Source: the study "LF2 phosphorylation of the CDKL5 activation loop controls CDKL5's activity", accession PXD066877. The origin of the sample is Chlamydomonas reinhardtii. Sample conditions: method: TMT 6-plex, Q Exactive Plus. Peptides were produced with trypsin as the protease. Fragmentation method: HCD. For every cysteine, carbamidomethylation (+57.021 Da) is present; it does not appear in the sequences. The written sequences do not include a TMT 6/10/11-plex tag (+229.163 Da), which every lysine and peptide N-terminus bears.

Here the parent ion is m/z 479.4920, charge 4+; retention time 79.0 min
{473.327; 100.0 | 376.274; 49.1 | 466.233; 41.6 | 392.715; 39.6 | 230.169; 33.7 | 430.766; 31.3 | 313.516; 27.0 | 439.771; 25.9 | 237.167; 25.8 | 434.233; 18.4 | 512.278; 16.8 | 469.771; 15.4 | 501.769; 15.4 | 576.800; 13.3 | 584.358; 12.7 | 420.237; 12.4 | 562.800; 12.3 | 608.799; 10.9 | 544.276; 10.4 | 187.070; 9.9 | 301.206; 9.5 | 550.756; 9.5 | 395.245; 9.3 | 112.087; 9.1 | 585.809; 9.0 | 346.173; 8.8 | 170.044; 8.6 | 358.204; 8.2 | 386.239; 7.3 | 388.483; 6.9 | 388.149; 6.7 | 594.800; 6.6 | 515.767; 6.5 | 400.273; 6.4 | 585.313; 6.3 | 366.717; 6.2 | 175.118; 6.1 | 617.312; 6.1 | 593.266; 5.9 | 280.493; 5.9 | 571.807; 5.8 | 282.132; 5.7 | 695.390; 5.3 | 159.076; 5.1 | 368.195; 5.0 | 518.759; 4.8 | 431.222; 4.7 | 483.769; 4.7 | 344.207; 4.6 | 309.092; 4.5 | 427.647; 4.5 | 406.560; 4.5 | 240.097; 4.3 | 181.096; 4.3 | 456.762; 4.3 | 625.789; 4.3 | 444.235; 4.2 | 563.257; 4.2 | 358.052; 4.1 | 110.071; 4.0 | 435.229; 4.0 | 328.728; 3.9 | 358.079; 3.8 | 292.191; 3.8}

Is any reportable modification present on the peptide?
Affirmative: phosphorylation on S5 and oxidation on M6.

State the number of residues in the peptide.
12 residues.

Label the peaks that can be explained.
immonium R-NH3 at 112.087, whole tag at 230.169, y2++ at 237.167, b4++ at 358.204, y1 at 376.274, b5-H3PO4++ at 392.715, b6-H3PO4++ at 466.233, y2 at 473.327, b7-H3PO4++ at 515.767, b8-H3PO4++ at 544.276, y3-NH3 at 584.358, b8++ at 593.266, b9-H3PO4++ at 608.799

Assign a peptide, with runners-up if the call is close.
SRQNS[Phospho]M[Oxidation]VGEQPK 85%; else S[Phospho]RQNSM[Oxidation]VGEQPK 15%